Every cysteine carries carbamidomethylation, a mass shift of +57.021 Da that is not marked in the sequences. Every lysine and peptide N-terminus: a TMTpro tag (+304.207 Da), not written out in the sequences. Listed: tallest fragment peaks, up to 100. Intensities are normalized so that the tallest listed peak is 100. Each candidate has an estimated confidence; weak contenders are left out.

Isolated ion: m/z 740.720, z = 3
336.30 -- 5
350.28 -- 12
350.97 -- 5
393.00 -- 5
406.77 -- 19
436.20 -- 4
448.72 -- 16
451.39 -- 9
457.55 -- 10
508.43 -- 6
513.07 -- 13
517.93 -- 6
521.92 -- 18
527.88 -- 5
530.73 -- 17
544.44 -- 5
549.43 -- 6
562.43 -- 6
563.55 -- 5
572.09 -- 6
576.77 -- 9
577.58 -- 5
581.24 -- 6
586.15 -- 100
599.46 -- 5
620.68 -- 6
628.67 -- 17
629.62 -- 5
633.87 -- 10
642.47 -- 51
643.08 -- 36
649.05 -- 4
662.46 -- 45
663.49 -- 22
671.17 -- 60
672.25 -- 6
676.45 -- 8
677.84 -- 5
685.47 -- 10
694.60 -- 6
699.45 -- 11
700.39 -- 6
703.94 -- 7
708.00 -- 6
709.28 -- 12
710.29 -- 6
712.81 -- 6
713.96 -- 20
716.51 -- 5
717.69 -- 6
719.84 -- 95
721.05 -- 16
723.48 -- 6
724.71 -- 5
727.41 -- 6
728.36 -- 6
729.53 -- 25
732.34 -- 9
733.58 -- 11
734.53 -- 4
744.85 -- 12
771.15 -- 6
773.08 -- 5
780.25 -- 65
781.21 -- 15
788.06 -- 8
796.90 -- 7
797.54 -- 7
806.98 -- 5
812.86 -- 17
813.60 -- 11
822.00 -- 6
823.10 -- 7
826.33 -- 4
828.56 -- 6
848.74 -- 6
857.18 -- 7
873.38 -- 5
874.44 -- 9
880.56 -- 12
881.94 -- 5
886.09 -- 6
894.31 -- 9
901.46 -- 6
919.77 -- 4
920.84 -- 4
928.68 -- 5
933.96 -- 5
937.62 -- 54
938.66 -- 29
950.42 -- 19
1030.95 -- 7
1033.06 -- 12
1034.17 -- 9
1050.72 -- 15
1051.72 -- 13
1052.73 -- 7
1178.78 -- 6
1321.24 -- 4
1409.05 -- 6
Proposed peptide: VSAHITEQLGM(+15.99)APGGEFR
Chance of being right: 99%
Alternative assignments: -
Chemical formula: C90[13C]7H155N25[15N]2O30S
Calculated mass: 2219.1329 Da
Share of listed intensity explained: 45%
Backbone bonds with an ion: 13 of 17
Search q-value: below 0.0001
Protein's organism: Homo sapiens
Ions assigned: {"451.39": "y3", "508.43": "y4", "662.46": "y6", "733.58": "y7", "880.56": "y8", "937.62": "y9", "1050.72": "y10", "1178.78": "y11", "562.43": "b3", "699.45": "b4", "350.28": "b4^2+", "457.55": "b6^2+", "521.92": "b7^2+", "586.15": "b8^2+", "642.47": "b9^2+", "671.17": "b10^2+", "744.85": "b11^2+", "780.25": "b12^2+", "828.56": "b13^2+", "950.42": "b16^2+", "716.51": "y7-17", "663.49": "y6 isotope", "700.39": "b4 isotope", "734.53": "y7 isotope", "938.66": "y9 isotope"}

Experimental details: Sample origin: Homo sapiens. Proteins were proteolysed with trypsin. These are CID spectra. Fragment tolerance: 0.5 m/z.